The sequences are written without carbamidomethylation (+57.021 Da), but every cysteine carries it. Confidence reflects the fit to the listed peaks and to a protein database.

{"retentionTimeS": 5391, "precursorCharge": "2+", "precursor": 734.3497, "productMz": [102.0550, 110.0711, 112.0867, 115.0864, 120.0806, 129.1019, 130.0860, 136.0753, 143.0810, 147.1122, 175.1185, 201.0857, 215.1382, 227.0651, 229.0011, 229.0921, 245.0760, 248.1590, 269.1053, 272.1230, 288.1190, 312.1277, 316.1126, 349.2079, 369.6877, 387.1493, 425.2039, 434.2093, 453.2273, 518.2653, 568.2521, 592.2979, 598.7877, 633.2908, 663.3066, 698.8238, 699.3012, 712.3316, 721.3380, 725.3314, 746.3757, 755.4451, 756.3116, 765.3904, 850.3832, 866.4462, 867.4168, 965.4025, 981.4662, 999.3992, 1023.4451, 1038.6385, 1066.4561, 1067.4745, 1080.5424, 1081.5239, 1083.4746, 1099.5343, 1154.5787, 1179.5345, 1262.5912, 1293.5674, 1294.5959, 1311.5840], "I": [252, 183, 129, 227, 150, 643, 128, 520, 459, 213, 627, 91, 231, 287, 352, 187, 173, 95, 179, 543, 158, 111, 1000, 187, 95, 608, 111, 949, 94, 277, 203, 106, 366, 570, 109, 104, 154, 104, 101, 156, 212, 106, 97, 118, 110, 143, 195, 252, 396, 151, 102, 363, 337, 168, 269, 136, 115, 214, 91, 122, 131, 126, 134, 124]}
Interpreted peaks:
  175.1185 y1+ +R
  867.4168 y6+
  434.2093 y6++
  1083.4746 y8+ +TD
  598.7877 y9++ +L
  663.3066 y10++ +E
  698.8238 y11++ +A
  143.0810 b2+ +AA
  272.1230 b3+ +E
  1293.5674 b11+
  592.2979 y4-NH3+
  721.3380 y5-NH3+
  850.3832 y6-NH3+
  425.2039 y6-H2O++
  965.4025 y7-NH3+
  1066.4561 y8-NH3+
  1179.5345 y9-NH3+
  115.0864 a2+
  725.3314 parent-H2O++
  102.0550 E immonium
  112.0867 R-NH3 immonium
  120.0806 F immonium
Best match: AAELTDEEFMRR
Est. probability: 99%
Competing matches: nothing close
PTMs: none; Formula: C61H98N18O22S; Backbone bonds with an ion: 6 of 11; Measured neutral mass: 1466.685 Da; Order not shown by the fragments: T5-D6, E7-R11

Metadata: Species in the dataset: Macaca mulatta and Rattus norvegicus. Sample conditions: material: dorsolateral prefrontal cortex; time: 28.6 years of age; age group: aged; extract: heat-stable fraction, total lysate (unenriched). The proteins underwent trypsin digestion. Tandem mass spectra were obtained on Q Exactive.